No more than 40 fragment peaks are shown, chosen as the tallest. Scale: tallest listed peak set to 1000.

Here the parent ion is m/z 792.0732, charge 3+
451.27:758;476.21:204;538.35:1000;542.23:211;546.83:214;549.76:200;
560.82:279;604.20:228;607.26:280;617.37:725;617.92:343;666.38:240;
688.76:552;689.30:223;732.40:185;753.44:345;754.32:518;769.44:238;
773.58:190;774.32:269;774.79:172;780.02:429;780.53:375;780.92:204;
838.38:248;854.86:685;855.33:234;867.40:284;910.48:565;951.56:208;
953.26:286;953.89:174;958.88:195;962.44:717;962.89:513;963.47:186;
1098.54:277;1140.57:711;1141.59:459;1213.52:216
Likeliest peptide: [TMTpro]-NYQQLFDYMNSQSK[TMTpro]
Confidence: 99%
Modifications: a TMTpro tag on the N-terminus and a TMTpro tag on K14 | Formula: C93[13C]14H162N22[15N]4O32S | Theoretical neutral mass: 2373.1920 Da | Explained intensity: 47% | Cleavages seen: 10 of 13 | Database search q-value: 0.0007 | Residues whose order the peaks leave open: N1-Q4
Explained peaks: [(538.35, "y2"), (451.27, "y1"), (962.44, "b13 2+"), (854.86, "b11 2+"), (688.76, "b8 2+"), (754.32, "b9 2+"), (753.44, "y4"), (867.40, "y5"), (607.26, "b7 2+"), (1098.54, "b6"), (838.38, "b4"), (666.38, "y3"), (1213.52, "b7"), (951.56, "b5"), (476.21, "b5 2+"), (549.76, "b6 2+")]

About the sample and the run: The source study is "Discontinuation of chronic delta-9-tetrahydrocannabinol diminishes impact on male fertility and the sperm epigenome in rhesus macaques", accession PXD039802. Material from Macaca mulatta was analysed. Sample conditions: run type: fraction series; material: seminal fluid; mixed conditions: pre-THC, moderate THC, heavy THC and post-discontinuation samples plus pooled reference. Protease: trypsin. The measurements were made on Orbitrap Fusion. MS2 resolution: low (0.5 m/z tolerance).